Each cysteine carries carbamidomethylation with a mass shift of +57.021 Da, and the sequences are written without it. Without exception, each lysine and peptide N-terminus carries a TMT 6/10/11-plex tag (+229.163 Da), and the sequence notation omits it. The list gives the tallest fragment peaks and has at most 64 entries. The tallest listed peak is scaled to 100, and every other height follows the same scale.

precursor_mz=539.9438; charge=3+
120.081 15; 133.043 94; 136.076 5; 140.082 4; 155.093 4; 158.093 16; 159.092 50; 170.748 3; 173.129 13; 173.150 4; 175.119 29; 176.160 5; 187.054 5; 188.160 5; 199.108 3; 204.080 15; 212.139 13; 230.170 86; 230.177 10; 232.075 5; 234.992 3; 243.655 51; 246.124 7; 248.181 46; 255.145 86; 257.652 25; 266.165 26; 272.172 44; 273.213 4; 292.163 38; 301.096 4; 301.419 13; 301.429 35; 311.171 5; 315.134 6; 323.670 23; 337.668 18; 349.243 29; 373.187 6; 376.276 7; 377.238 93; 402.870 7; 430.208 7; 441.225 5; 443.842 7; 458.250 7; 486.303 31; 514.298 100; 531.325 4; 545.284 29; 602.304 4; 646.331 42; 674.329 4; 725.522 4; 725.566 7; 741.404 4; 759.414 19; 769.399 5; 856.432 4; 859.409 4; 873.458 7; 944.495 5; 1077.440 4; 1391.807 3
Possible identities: {"FHCANLTSWPR": "high, 99%"}
Formula: C70[13C]4H109N20[15N]O18S; Calculated mass: 1616.8085 Da; Error: +0.7 ppm; Explained intensity: 71%; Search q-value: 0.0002; Protein match: Protein cereblon (Crbn, Q8C7D2); Species: Mus musculus; Precursor neutral mass: 1616.810 Da; Order taken from the database: none
Fragment ions: 175.119 is y1, 272.172 is y2, 458.250 is y3, 545.284 is y4, 646.331 is y5, 323.670 is y5²⁺, 759.414 is y6, 873.458 is y7, 944.495 is y8, 377.238 is b1, 514.298 is b2, 257.652 is b2²⁺, 674.329 is b3, 337.668 is b3²⁺, 373.187 is b4²⁺, 859.409 is b5, 430.208 is b5²⁺, 158.093 is y1-NH3, 255.145 is y2-NH3, 441.225 is y3-NH3, 741.404 is y6-H2O, 856.432 is y7-NH3, 349.243 is a1, 486.303 is a2, 204.080 is int CA-CO, 232.075 is int CA, 120.081 is Imm-F, 133.043 is Imm-C(cam), 159.092 is Imm-W, 230.170 is tag ion

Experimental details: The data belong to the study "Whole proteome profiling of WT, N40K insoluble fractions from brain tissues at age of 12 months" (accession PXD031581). organism=Mus musculus. Sample conditions: run type: fraction series; material: hippocampus; time: 12 months of age; extract: RIPA-insoluble fraction (8 M urea, 2% SDS); tmt mix: wild type and N40K transgenic; fraction: 25. The enzyme used for digestion was trypsin. Note that the data were acquired on Q Exactive HF with HCD fragmentation.